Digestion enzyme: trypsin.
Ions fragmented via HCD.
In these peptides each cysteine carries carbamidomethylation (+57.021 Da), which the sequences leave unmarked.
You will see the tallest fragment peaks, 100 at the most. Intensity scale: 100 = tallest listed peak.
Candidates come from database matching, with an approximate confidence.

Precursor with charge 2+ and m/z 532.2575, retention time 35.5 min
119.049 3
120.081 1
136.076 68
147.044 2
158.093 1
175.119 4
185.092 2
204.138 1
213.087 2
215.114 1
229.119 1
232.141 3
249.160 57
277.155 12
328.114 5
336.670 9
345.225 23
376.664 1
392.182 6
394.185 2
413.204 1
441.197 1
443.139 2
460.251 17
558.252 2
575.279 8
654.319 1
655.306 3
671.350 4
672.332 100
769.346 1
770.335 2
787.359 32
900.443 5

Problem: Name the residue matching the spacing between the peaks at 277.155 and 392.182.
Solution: The observed gap, 115.027, agrees with the residue mass of aspartate (D), 115.027.

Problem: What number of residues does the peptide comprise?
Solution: It has 9 residues.

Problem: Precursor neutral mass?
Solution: 1062.500 Da, i.e. (m/z − 1.00728) × 2.

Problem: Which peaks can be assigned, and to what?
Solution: 175.12 [y(1) +R], 232.14 [y(2) +G], 345.23 [y(3) +L], 460.25 [y(4) +D], 575.28 [y(5) +N[+0.9840]], 672.33 [y(6) +P], 336.67 [y(6)²⁺], 787.36 [y(7) +D], 394.19 [y(7)²⁺], 900.44 [y(8) +L], 277.16 [b(2) +YL], 392.18 [b(3) +D], 158.09 [y(1)-NH3], 215.11 [y(2)-NH3], 558.25 [y(5)-NH3], 654.32 [y(6)-H2O], 655.31 [y(6)-NH3], 769.35 [y(7)-H2O], 770.34 [y(7)-NH3], 249.16 [a(2)], 185.09 [internal DP-CO], 213.09 [internal DP], 229.12 [internal LD], 328.11 [internal DPN[+0.9840]], 441.20 [internal LDPN[+0.9840]], 443.14 [internal DPN[+0.9840]D], 136.08 [Imm-Y]

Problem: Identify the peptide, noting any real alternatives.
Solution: YLDPN[+0.9840]DLGR (99%)